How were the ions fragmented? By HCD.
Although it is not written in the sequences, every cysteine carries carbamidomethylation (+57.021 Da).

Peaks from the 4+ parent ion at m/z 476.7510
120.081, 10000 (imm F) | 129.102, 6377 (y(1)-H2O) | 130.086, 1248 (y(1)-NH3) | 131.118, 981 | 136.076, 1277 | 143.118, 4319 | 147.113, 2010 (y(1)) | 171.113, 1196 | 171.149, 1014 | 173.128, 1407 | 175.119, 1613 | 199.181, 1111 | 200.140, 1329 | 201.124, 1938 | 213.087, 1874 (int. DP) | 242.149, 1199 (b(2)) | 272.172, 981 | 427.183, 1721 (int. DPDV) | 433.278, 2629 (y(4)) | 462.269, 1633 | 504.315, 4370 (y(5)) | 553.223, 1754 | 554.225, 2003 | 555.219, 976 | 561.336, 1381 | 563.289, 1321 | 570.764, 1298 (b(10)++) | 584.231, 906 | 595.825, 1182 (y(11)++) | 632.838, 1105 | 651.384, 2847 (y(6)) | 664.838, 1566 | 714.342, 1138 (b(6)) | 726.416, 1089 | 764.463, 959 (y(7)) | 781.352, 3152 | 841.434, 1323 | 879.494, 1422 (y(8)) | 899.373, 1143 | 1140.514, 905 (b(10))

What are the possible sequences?
  LQKDNDPDVDLFAGTKK - 0.99